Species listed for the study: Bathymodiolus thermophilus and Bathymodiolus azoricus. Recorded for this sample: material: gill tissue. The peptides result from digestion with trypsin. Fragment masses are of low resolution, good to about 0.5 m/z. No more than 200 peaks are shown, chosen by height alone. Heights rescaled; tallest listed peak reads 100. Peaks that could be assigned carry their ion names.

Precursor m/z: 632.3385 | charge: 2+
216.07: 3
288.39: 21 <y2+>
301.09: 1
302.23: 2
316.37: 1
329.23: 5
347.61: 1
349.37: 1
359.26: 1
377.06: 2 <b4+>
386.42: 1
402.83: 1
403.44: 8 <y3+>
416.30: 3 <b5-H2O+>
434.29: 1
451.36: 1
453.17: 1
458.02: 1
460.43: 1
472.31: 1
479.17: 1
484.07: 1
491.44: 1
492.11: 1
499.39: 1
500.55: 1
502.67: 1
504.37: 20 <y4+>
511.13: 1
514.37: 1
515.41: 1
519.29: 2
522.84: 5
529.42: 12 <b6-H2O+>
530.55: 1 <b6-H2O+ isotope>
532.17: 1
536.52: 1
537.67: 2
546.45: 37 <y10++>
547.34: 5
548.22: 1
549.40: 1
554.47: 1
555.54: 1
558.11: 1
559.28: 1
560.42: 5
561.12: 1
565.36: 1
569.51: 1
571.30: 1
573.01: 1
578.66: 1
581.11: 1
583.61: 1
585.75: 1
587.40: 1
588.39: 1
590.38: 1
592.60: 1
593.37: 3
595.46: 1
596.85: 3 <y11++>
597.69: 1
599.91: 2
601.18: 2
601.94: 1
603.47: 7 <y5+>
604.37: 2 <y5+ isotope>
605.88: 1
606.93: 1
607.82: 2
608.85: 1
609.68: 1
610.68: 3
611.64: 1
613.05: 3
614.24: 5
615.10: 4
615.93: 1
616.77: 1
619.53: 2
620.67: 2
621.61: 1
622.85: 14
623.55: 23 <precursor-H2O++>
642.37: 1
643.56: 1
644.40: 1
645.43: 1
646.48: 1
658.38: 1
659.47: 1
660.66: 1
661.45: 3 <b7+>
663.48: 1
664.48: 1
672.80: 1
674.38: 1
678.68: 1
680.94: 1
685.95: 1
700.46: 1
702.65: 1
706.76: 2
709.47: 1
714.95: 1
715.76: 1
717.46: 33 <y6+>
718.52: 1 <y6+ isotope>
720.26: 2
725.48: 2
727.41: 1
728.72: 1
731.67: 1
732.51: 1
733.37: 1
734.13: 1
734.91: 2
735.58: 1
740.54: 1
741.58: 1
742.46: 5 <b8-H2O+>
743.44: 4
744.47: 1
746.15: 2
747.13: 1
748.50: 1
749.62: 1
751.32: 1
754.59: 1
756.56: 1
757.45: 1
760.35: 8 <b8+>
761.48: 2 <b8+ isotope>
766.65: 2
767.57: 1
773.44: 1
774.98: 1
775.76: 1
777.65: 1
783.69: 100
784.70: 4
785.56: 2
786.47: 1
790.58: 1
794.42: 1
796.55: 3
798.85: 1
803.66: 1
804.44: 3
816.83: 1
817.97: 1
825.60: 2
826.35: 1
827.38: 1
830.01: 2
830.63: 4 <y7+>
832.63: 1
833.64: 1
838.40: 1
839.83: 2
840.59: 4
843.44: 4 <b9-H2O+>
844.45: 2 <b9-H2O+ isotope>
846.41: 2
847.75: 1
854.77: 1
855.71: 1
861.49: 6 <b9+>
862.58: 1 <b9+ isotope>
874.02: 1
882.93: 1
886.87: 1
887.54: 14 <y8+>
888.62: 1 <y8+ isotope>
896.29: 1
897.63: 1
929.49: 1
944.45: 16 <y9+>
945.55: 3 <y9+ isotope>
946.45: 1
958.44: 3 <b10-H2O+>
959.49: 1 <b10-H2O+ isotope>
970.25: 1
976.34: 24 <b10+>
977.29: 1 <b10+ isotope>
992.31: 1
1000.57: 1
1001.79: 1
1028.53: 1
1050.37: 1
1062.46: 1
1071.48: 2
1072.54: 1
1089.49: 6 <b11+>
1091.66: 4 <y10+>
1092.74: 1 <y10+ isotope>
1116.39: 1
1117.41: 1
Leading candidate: ATFGGINVTDIR
Estimated probability: 99%
Not ruled out: nothing close
Modified residues: none
Molecular formula: C55H90N16O18
Calculated mass: 1262.6619 Da
Explained intensity: 46%
Backbone bonds with an ion: 11 of 11
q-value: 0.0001
Residues the ladder does not order: none